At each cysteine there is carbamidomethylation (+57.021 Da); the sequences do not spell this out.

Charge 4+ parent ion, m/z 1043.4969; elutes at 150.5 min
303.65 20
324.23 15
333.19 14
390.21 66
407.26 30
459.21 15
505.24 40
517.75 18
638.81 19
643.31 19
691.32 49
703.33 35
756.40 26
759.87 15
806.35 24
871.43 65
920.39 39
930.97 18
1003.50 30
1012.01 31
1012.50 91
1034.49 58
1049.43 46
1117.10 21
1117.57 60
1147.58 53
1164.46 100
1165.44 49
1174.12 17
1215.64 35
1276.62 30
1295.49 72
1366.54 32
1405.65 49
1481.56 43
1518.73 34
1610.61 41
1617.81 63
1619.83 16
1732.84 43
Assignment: RSAAEQIDYIEELVN[+0.9840]KYPIITIEDAMDENDWDGWK (0.90) or RSAAEQIDYIEELVNKYPIITIEDAMDENDWDGWK selected as M+1 (0.05)
Chemical formula: C185H276N44O64S
Error: +4.1 ppm
Share of listed intensity explained: 89%
Backbone bonds with an ion: 26 of 34
Source protein: Enolase (eno, Q8DTS9)
Location: 267-301
Protein's organism: Streptococcus mutans
Neutral mass: 4169.958 Da
Residues the ladder does not order: R1-Q6, P18-I19, T21-I22, W34-K35
Fragment ions (top candidate): y9 at 1164.46; b17++ at 1012.50; y10 at 1295.49; y3 at 390.21; b8 at 871.43; b14 at 1617.81; b19++ at 1117.57; b9 at 1034.49; b10 at 1147.58; b12 at 1405.65; y5 at 691.32; y8 at 1049.43; b15 at 1732.84; y12 at 1481.56; y13 at 1610.61; y4 at 505.24; y7 at 920.39; b12++ at 703.33; b21-H2O++ at 1215.64; b13 at 1518.73; y11 at 1366.54; b17-H2O++ at 1003.50; b11 at 1276.62; b7 at 756.40; y6 at 806.35; b6 at 643.31; b11++ at 638.81; b9++ at 517.75; b16++ at 930.97; b20++ at 1174.12; TIED internal at 459.21; b13++ at 759.87; PII internal at 324.23; y2 at 333.19

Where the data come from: The biological source of the sample is Streptococcus mutans serotype C. Protein cleavage by trypsin. Instrument of acquisition: Q Exactive HF.